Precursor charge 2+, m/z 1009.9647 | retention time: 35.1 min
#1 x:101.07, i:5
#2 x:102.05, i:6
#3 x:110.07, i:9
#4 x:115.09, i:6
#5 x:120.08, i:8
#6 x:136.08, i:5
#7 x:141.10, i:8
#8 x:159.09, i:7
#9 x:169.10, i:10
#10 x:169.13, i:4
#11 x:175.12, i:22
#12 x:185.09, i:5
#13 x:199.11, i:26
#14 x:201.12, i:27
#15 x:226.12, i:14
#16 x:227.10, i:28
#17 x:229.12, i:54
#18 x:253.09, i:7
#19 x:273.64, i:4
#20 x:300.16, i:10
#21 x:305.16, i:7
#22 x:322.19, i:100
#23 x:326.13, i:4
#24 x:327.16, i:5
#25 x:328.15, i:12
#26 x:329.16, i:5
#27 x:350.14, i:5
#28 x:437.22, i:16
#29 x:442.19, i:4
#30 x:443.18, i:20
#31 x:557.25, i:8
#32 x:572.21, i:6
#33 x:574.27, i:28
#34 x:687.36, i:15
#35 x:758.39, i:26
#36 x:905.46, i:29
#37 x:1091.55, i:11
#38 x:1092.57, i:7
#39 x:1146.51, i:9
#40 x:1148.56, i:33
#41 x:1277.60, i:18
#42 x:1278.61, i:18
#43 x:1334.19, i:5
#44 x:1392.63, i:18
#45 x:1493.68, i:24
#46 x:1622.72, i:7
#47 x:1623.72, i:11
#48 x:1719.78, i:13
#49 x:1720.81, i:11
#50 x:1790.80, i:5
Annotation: 102.05 is immonium E | 110.07 is immonium H | 120.08 is immonium F | 141.10 is internal-AP-CO | 159.09 is immonium W | 169.10 is internal-AP | 175.12 is y_1 | 199.11 is internal-PQ(+0.98)-CO | 201.12 is a_2 | 227.10 is internal-PQ(+0.98) | 229.12 is b_2 | 253.09 is internal-HD | 300.16 is b_3 | 305.16 is y_2-NH3 | 322.19 is y_2 | 328.15 is internal-PQ(+0.98)T | 437.22 is y_3 | 443.18 is internal-PQ(+0.98)TD | 557.25 is y_4-NH3 | 574.27 is y_4 | 687.36 is y_5 | 758.39 is y_6 | 905.46 is y_7 | 1091.55 is y_8 | 1148.56 is y_9 | 1277.60 is y_10 | 1278.61 is y_10 isotope | 1392.63 is y_11 | 1493.68 is y_12 | 1622.72 is y_13 | 1623.72 is y_13 isotope | 1719.78 is y_14 | 1790.80 is y_15
Sequence: VEAPQ(+0.98)TDEGWFALHDFR [99%]
Modified residues: deamidation on Q5
Chemical formula: C92H127N23O29
Monoisotopic mass: 2017.9170 Da
Error: -1.1 ppm
Explained intensity: 86%
Backbone bonds with an ion: 15 of 16
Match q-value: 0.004

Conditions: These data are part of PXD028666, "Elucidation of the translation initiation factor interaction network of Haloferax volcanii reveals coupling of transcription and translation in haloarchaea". Derived from Haloferax volcanii. Sample conditions: material: cytoplasmic extract, nickel affinity eluate; extract: His6-tag co-affinity isolation, tryptic digest. Protease: trypsin. Instrument: LTQ Orbitrap Velos, HCD.